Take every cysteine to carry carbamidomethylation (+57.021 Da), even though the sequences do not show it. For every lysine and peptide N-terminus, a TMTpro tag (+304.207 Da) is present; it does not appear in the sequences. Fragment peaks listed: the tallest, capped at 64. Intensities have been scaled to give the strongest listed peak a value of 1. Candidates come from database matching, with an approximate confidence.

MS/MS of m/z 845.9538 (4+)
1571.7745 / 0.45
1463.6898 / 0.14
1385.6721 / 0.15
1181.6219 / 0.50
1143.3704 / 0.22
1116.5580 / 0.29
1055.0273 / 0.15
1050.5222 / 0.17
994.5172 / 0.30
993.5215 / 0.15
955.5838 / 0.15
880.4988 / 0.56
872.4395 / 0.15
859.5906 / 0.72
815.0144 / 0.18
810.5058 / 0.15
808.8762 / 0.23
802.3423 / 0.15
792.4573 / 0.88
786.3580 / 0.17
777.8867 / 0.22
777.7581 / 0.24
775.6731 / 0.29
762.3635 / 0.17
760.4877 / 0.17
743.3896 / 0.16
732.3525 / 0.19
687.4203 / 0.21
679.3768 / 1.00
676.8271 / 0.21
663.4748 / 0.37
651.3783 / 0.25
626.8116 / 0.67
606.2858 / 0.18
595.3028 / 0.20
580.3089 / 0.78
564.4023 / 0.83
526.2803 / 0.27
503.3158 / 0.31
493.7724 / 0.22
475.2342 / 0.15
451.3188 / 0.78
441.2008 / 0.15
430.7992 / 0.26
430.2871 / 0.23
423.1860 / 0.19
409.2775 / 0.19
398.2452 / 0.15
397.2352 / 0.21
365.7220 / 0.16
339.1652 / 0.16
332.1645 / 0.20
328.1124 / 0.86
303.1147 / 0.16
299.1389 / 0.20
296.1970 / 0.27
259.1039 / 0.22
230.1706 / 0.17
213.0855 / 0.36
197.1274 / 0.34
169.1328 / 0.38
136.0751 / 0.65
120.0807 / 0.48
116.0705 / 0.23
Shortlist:
#1 SMGVISDGNSYGVPDDLLYSFPVVIK (0.90)
Modifications: only the fixed ones
Error: -0.3 ppm
Share of listed intensity explained: 45%
Bond coverage: 9 of 25
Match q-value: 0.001
From protein: Malate dehydrogenase, cytoplasmic (MDH1, P40925)
Residues: 268-293
Annotation:
mz,ion
120.0807,Imm-F
136.0751,Imm-Y
259.1039,int(GNS)
296.1970,int(PVV)
328.1124,int(PDD)
409.2775,int(PVVI)
451.3188,y1
564.4023,y2
580.3089,b3
651.3783,a4
663.4748,y3
679.3768,b4
792.4573,b5
859.5906,y5
994.5172,b7
1571.7745,b13

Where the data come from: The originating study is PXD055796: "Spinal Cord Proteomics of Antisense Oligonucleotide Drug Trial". This sample is of Homo sapiens origin. Cleaved with trypsin. The instrument in this experiment was Orbitrap Astral; ions were fragmented by HCD.